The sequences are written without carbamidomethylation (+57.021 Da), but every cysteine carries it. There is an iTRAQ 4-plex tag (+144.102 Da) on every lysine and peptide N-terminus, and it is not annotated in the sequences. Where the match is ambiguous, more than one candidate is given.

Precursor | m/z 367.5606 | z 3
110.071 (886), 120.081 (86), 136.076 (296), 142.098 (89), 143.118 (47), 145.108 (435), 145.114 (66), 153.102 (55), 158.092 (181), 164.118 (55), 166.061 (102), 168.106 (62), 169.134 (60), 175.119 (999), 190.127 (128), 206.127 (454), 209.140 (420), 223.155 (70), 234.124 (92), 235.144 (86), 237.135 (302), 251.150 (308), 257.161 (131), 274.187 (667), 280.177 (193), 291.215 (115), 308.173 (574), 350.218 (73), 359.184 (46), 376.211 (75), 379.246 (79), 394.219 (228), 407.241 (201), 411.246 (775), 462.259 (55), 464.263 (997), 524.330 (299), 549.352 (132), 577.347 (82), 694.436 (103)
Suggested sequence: YVGILHVR
Match confidence: 99%
Modified residues: only the fixed ones | Formula: C49[13C]3H85N14[15N]O11 | Intensity explained: 88% | Source protein: LEM domain-containing protein 2 (Lemd2, Q6DVA0) | Termini: one end was not made by the enzyme | Order taken from the database: none
Annotated peaks: 175.119 (y1), 274.187 (y2), 411.246 (y3), 206.127 (y3²⁺), 524.330 (y4), 694.436 (y6), 308.173 (b1), 407.241 (b2), 464.263 (b3), 577.347 (b4), 158.092 (y1-NH3), 257.161 (y2-NH3), 394.219 (y3-NH3), 280.177 (a1), 379.246 (a2), 549.352 (a4), 209.140 (int HV-CO), 223.155 (int LH-CO), 237.135 (int HV), 251.150 (int LH), 350.218 (int LHV), 110.071 (imm(H)), 136.076 (imm(Y)), 145.108 (cleaved tag)

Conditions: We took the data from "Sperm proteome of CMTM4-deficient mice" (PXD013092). Sample origin: Mus musculus. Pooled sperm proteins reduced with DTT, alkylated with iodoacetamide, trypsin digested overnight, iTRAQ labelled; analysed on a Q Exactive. Experimental condition: material: sperm; itraq mix: Cmtm4 knockout and wild type. Enzymatic digestion was performed using trypsin. Spectrometer: Q Exactive.